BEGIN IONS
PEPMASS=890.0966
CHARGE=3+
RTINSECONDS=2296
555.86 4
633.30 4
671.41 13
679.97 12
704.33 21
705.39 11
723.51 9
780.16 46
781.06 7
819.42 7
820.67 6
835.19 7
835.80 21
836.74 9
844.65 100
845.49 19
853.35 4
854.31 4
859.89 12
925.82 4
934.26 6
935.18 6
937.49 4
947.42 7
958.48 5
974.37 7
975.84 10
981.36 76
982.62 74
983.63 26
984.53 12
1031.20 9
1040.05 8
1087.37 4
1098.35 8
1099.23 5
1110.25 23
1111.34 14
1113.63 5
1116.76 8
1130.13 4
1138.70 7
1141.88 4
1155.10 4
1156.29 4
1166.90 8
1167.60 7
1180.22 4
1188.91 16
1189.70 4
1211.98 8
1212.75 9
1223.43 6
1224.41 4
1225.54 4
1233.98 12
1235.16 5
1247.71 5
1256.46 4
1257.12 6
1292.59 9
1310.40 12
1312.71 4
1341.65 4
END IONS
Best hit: [Carbamidomethyl]-AFTGREFDELSPSAQRDAC[Carbamidomethyl]LNAR
Posterior probability: 20%
Not ruled out: AFTGRE[Carbamidomethyl]FDELSPSAQRDAC[Carbamidomethyl]LNAR, probability 5%; AFTGREFD[Carbamidomethyl]ELSPSAQRDAC[Carbamidomethyl]LNAR, probability 5%
The site of the modification is ambiguous.
Neutral mass: 2667.268 Da
Annotated peaks for the leading candidate: 633.30 [y5+]; 704.33 [y6+]; 819.42 [y7+]; 679.97 [y12++]; 723.51 [y13++]; 780.16 [y14++]; 844.65 [y15++]; 975.84 [y17++]; 1040.05 [y18++]; 981.36 [b8+]; 1110.25 [b9+]; 1223.43 [b10+]; 1310.40 [b11+]; 982.62 [b17++]; 1098.35 [b19++]; 1155.10 [b20++]; 1211.98 [b21++]; 1247.71 [b22++]; 1292.59 [b11-H2O+]; 705.39 [y6+ 13C]; 1111.34 [b9+ 13C]; 1224.41 [b10+ 13C]

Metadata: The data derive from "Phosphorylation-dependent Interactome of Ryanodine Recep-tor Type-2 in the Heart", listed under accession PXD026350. Sample from Mus musculus. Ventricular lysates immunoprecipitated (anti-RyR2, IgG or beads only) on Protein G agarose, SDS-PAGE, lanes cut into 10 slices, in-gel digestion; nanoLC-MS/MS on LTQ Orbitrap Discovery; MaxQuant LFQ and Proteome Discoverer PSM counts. Experimental condition: material: heart ventricle lysate. The digesting enzyme was trypsin. The instrument in this experiment was LTQ Orbitrap Discovery; ions were fragmented by CID. Fragments were measured at unit resolution, so match them within 0.5 m/z.